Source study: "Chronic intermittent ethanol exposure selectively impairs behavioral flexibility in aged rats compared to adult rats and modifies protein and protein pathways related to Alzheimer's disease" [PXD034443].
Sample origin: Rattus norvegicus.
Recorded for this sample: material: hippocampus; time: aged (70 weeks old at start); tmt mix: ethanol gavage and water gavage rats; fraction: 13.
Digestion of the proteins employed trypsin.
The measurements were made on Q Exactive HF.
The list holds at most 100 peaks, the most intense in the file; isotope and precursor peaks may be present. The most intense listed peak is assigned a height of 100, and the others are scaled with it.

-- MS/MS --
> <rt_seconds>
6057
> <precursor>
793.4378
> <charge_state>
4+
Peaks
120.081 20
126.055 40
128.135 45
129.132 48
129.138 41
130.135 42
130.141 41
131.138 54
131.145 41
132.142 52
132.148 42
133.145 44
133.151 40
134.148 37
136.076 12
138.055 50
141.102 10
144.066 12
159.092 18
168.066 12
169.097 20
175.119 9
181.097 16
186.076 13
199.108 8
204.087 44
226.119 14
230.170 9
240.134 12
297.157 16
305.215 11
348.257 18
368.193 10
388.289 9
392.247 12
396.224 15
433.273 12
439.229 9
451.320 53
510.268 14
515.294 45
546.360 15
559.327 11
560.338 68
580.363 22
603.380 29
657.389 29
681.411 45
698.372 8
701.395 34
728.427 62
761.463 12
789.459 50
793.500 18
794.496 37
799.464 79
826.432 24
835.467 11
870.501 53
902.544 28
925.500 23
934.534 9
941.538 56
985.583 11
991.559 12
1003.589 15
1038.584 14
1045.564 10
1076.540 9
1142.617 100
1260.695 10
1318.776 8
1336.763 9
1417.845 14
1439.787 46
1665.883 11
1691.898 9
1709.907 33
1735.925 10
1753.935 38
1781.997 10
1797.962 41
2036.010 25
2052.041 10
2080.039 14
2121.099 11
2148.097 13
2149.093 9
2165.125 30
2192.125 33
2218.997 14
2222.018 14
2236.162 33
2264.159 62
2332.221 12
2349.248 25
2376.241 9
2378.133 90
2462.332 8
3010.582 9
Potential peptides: not identified